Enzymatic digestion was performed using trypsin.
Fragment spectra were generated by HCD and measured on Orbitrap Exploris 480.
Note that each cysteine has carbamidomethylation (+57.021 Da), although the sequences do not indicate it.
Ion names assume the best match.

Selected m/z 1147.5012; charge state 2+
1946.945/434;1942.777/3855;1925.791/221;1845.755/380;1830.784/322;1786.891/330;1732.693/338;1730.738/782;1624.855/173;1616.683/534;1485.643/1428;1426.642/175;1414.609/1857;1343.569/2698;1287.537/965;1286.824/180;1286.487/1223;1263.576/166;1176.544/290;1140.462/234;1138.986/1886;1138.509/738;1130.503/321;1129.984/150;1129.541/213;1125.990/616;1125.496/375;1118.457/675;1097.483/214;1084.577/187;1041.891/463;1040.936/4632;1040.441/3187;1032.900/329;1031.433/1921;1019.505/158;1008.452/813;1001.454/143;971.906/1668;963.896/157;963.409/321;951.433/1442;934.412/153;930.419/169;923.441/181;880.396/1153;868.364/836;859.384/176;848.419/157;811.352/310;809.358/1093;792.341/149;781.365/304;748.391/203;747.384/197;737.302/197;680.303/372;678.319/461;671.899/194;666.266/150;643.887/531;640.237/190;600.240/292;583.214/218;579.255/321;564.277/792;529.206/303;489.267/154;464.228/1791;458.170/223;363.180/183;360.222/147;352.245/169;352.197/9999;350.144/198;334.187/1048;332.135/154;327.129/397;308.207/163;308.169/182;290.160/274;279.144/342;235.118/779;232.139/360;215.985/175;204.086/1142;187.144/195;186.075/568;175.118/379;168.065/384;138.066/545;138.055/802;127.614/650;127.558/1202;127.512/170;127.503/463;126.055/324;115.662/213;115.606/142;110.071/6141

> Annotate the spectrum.
175.118 (y1); 232.139 (y2); 363.180 (y3); 464.228 (y4); 579.255 (y5); 680.303 (y6); 868.364 (y8); 1031.433 (y9); 1118.457 (y10); 1343.569 (y13); 1414.609 (y14); 1485.643 (y15); 1616.683 (y16); 1730.738 (y17); 1845.755 (y18); 971.906 (y19²⁺); 1040.441 (y20²⁺); 352.197 (b3); 564.277 (b5); 678.319 (b6); 809.358 (b7); 880.396 (b8); 951.433 (b9); 1008.452 (b10); 1176.544 (b12); 1263.576 (b13); 1426.642 (b14); 1830.784 (b18); 1925.791 (y19-NH3); 334.187 (b3-H2O); 792.341 (b7-NH3); 934.412 (b9-NH3); 187.144 (a2); 781.365 (a7); 923.441 (a9); 1138.986 (prec-NH3²⁺); 235.118 (int HP); 327.129 (int PDN); 350.144 (int HPD); 458.170 (int PDNM); 529.206 (int PDNMA); 600.240 (int PDNMAA); 110.071 (imm(H)); 1040.936 (y20²⁺ iso1)

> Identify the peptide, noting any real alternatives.
TLHPDNMAAGPASYGMTDTMGR (firm)

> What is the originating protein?
GGGtGRT protein (BT_0173, Q8ABD7, Bacteroides thetaiotaomicron), residues 268 to 289 (other genes whose proteins hold it: 18).

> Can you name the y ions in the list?
y1, y2, y3, y4, y5, y6, y8, y9, y10, y13, y14, y15, y16, y17, y18, y19 and y20.

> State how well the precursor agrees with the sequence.
Theoretical m/z 1147.5036; mass error -2.1 ppm.